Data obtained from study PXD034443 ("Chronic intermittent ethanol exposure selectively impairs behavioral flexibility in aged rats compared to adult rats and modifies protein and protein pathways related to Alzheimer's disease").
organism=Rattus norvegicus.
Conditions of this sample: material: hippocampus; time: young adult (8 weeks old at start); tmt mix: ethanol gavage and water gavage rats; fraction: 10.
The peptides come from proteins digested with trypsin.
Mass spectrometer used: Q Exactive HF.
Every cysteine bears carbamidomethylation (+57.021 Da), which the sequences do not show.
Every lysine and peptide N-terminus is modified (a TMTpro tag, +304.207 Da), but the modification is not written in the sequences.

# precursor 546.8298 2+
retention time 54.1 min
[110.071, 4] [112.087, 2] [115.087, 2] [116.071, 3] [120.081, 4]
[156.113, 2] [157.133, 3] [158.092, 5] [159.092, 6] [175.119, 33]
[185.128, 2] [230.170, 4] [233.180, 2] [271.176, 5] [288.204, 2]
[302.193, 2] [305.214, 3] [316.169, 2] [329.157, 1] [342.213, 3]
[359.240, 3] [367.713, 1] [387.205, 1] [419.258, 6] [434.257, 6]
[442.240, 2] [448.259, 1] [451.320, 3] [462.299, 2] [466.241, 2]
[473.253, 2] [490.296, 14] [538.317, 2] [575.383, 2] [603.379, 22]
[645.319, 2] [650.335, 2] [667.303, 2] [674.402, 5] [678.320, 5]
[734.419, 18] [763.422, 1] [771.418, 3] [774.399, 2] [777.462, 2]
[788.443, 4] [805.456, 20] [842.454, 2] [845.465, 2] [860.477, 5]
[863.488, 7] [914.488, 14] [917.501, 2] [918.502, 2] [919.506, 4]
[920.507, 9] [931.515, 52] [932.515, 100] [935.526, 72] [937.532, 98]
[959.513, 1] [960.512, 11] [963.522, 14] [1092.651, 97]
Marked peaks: 175.119 is y(1) +R, 288.204 is y(2) +I, 359.240 is y(3) +A, 674.402 is y(6) +AIM, 419.258 is b(1) +N, 490.296 is b(2) +A, 603.379 is b(3) +I, 734.419 is b(4) +M, 805.456 is b(5) +A, 158.092 is y(1)-NH3, 271.176 is y(2)-NH3, 342.213 is y(3)-NH3, 473.253 is y(4)-NH3, 462.299 is a(2), 575.383 is a(3), 777.462 is a(5), 538.317 is precursor-NH3(2+), 1092.651 is precursor, 316.169 is AIM internal, 387.205 is AIMA internal, 112.087 is R-NH3 immonium, 305.214 is cleaved tag
Proposed peptides:
1. NAIMAIR, fairly confident, 90%
2. NALMAIR, doubtful, 5%
Leucine and isoleucine cannot be told apart here.
Molecular formula: C41[13C]7H86N12[15N]2O12S
Calculated mass: 1091.6446 Da
Precursor error: +0.4 ppm
Explained intensity: 35%
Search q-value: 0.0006
Residues the ladder does not order: none